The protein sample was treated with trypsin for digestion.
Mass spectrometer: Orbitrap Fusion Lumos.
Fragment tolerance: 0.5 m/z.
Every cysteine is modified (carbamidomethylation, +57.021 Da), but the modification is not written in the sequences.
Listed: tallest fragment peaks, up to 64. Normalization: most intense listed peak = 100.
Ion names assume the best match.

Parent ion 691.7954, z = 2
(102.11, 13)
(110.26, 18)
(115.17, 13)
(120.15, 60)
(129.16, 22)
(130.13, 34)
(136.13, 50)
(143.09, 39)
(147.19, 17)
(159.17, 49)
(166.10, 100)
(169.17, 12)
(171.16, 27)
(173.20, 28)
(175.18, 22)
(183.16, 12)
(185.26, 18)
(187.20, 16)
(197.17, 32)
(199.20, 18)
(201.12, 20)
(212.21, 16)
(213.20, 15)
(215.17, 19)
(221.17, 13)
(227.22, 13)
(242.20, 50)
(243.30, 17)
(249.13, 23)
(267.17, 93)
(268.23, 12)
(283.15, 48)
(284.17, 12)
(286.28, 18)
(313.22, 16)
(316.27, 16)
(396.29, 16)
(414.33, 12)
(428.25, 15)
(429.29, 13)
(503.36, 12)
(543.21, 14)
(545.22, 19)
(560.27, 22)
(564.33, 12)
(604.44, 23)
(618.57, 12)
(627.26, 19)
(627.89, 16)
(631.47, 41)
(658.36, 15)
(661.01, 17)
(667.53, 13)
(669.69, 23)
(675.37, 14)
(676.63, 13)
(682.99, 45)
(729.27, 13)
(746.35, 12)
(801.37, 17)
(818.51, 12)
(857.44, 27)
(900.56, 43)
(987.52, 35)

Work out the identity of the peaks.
{"166.10": "y1", "267.17": "y2", "396.29": "y3", "143.09": "b2", "242.20": "b3", "313.22": "b4", "428.25": "b5", "801.37": "b9", "987.52": "b10", "249.13": "y2-H2O", "115.17": "a2", "682.99": "p-H2O++", "120.15": "imm(F)", "159.17": "imm(W)"}

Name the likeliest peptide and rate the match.
AAVADGSDNWETF
Est. probability: 99%

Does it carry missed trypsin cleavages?
The peptide contains none.

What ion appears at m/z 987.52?
Ion: b10. m/z: 987.52. Corresponds to the first 10 residues (AAVADGSDNW), charge 1+.

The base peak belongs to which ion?
The ion y1 accounts for m/z 166.10: the last residue (F), charge 1+.

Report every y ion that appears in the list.
y1, y2 and y3.